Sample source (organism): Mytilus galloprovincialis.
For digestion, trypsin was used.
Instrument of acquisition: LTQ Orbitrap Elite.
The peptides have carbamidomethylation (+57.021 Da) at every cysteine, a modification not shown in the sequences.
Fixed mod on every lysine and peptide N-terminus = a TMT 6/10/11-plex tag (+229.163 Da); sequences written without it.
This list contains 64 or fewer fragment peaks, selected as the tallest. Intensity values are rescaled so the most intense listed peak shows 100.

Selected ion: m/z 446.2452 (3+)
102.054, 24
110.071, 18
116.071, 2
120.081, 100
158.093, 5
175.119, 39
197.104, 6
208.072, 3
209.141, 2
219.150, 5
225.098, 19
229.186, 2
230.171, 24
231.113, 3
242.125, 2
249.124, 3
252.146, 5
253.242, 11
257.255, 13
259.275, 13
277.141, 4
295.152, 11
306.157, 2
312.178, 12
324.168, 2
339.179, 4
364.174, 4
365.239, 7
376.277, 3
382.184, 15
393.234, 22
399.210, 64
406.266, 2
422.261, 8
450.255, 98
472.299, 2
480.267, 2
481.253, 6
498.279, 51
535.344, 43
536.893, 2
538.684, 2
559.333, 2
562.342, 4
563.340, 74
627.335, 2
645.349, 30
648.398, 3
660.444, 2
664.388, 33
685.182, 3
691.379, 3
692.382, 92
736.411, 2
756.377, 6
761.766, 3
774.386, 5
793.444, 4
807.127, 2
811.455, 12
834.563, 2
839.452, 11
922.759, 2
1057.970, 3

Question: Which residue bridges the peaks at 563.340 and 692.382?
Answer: The two peaks differ by 129.042; this matches glutamate (E), residue mass 129.043.

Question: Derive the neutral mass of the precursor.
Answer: A neutral mass of 1335.714 Da follows from (m/z − 1.00728) × 3.

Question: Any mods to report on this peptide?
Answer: None.

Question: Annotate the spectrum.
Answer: 175.119 is y1 +R | 312.178 is y2 +H | 399.210 is y3 +S | 498.279 is y4 +V | 645.349 is y5 +F | 774.386 is y6 +E | 393.234 is b1 +Y | 450.255 is b2 +G | 563.340 is b3 +L | 692.382 is b4 +E | 839.452 is b5 +F | 158.093 is y1-NH3 | 295.152 is y2-NH3 | 382.184 is y3-NH3 | 480.267 is y4-H2O | 481.253 is y4-NH3 | 627.335 is y5-H2O | 756.377 is y6-H2O | 365.239 is a1 | 422.261 is a2 | 535.344 is a3 | 664.388 is a4 | 811.455 is a5 | 197.104 is internal SH-CO | 225.098 is internal SH | 306.157 is internal VSH-H2O | 324.168 is internal VSH | 102.054 is immonium E | 110.071 is immonium H | 120.081 is immonium F | 230.171 is intact tag

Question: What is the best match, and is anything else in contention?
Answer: YGLEFVSHR
Confidence: confident

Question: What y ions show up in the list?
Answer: y1, y2, y3, y4, y5 and y6.